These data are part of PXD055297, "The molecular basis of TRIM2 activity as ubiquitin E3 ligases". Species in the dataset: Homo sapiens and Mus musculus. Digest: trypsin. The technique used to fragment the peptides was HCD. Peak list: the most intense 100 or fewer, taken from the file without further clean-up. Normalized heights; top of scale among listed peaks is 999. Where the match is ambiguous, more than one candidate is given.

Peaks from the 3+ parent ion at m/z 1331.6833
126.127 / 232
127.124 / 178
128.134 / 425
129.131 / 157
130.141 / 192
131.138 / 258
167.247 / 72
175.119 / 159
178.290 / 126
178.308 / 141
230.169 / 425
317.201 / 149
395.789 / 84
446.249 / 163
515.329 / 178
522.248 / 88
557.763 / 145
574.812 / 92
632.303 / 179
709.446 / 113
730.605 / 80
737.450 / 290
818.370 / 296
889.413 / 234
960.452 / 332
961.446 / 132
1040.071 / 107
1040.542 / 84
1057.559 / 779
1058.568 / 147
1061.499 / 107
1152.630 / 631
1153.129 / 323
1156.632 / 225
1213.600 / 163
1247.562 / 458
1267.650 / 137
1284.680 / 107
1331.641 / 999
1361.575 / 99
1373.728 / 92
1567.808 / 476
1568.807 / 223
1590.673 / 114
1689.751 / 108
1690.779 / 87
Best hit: [TMT6plex]-SEGEGEAATADGGAASVPGAGPK[TMT6plex]PWQVPASASEVQIR
Est. probability: 0.90
Theoretical neutral mass: 3992.0281 Da
Precursor error: -0.0 ppm
Share of listed intensity explained: 79%
Bonds covered: 18 of 36
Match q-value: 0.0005
From protein: BRISC and BRCA1-A complex member 1 (Babam1, Q3UI43)
Position in protein: 53-89
Protein's organism: Mus musculus
Observed mass: 3992.028 Da
Stretches of unproven order: G3-E4, G5-E6, A10-D11, A14-S16, P18-A20, G21-K23, P24-W25, P28-E33, V34-I36
Labelled peaks:
1057.559: y10
1152.630: y20^2
1567.808: y14
1247.562: b11
230.169: whole tag
128.134: tag reporter
960.452: b8
1153.129: y20^2 iso1
818.370: b6
737.450: PGAGPK[TMT6plex] internal
131.138: tag reporter
889.413: b7
126.127: tag reporter
1156.632: y11
1568.807: y14 iso1
130.141: tag reporter
632.303: b4
127.124: tag reporter
515.329: y4
446.249: b2
1213.600: b23^2
175.119: y1
129.131: tag reporter
317.201: b1
1058.568: y10 iso1
1267.650: y12-NH3
1590.673: b16
1689.751: b17
1284.680: y12
1040.071: y17^2
1061.499: b9
1361.575: b13
1373.728: y26^2
1040.542: y10-NH3